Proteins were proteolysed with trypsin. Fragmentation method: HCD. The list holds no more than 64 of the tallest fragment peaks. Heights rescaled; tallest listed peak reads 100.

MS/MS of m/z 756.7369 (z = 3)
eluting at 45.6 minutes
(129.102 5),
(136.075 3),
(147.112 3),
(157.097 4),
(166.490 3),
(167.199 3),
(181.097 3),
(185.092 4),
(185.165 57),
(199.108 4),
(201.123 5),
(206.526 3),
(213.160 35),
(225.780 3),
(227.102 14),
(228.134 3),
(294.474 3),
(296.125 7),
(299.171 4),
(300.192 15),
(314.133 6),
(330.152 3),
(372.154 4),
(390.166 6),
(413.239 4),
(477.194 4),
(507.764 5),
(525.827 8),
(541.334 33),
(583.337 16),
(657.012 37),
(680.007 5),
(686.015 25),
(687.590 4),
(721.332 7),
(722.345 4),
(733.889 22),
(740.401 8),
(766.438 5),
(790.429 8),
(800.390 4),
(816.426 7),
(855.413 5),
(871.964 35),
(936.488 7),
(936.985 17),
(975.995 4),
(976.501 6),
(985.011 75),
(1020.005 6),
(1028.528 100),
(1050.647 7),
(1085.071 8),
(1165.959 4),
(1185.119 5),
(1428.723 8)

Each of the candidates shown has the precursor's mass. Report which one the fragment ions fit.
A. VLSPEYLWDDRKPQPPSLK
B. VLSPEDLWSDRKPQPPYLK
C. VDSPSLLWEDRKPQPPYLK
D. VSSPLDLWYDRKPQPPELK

Answer A: VLSPEYLWDDRKPQPPSLK. Series b and y, matched ions: 15 for A, 8 for B, 2 for C and 3 for D.

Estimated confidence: 99%
Peaks accounted for: y1-H2O (129.102) | imm. Y (136.075) | y1 (147.112) | int(SP-CO) (157.097) | int(SP) (185.092) | a2 (185.165) | int(PE-CO) (199.108) | int(LS) (201.123) | b2 (213.160) | int(PE) (227.102) | int(SPE-H2O) (296.125) | b3 (300.192) | int(SPE) (314.133) | int(PEY-H2O) (372.154) | int(PEY) (390.166) | int(SPEY) (477.194) | y9 2+ (525.827) | y5 (541.334) | y10 2+ (583.337) | y16 3+ (657.012) | y12 2+ (733.889) | y7 (766.438) | y13 2+ (790.429) | y14 2+ (871.964) | y15 2+ (936.488) | y16-NH3 2+ (976.501) | y16 2+ (985.011) | y17-NH3 2+ (1020.005) | y17 2+ (1028.528) | y9 (1050.647) | y18 2+ (1085.071)